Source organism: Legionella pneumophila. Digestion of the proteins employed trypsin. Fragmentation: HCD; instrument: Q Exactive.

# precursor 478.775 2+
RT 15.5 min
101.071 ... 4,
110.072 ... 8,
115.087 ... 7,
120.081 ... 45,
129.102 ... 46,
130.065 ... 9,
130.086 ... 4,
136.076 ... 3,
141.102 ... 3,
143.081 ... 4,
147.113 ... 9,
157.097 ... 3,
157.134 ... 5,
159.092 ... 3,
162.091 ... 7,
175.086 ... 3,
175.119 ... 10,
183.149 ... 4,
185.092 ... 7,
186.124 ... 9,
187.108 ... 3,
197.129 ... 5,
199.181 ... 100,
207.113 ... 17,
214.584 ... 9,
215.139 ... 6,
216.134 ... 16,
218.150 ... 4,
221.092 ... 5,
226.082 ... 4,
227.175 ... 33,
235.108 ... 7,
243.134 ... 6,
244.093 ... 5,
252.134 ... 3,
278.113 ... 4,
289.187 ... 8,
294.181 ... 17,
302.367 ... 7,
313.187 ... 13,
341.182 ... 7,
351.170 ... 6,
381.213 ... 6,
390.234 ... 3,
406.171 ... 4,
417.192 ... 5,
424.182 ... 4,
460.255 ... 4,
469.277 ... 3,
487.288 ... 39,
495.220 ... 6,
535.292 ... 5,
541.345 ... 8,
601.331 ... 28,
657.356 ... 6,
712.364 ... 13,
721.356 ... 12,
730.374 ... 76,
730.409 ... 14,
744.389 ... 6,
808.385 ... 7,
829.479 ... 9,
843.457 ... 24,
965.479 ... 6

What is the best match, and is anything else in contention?
- LLENPTAAK | 99%

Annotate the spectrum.
147.113 → y1
218.150 → y2
289.187 → y3
390.234 → y4
487.288 → y5
601.331 → y6
730.374 → y7
843.457 → y8
227.175 → b2
129.102 → y1-H2O
130.086 → y1-NH3
187.108 → y4-NH3++
469.277 → y5-H2O
712.364 → y7-H2O
199.181 → a2
115.087 → int. AA-CO
143.081 → int. AA
215.139 → int. LE-CO
226.082 → int. EN-H2O
243.134 → int. LE
244.093 → int. EN
341.182 → int. PTAA

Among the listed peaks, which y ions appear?
y1, y2, y3, y4, y5, y6, y7 and y8.

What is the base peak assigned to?
m/z 199.181 is assigned as a2, that is, the first 2 residues (LL), charge 1+, minus CO.